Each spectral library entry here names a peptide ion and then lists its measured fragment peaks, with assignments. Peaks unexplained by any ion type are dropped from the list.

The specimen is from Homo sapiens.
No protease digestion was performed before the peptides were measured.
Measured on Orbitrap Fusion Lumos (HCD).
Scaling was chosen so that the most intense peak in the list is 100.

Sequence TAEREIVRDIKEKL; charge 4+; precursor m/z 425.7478
132.102 Th, 7 y(1)
145.097 Th, 32 a(2)
173.092 Th, 9 b(2)
240.134 Th, 13 int(KE-H2O)
258.145 Th, 3 int(KE)
260.197 Th, 11 y(2)
315.713 Th, 29 y(5)(2+)
371.228 Th, 6 y(3)-H2O
389.240 Th, 8 y(3)
421.245 Th, 4 prec-H2O(4+)
421.495 Th, 3 prec-NH3(4+)
478.271 Th, 4 b(8)(2+)
500.809 Th, 4 y(8)(2+)
509.967 Th, 45 y(12)(3+)
517.335 Th, 23 y(4)
523.630 Th, 6 b(13)(3+)
523.964 Th, 7 b(13)(3+) iso1
526.778 Th, 16 b(9)-H2O(2+)
533.646 Th, 100 y(13)(3+)
535.783 Th, 68 b(9)(2+)
557.354 Th, 3 y(9)(2+)
656.374 Th, 10 b(11)(2+)
720.896 Th, 4 b(12)(2+)
Reliability: 99%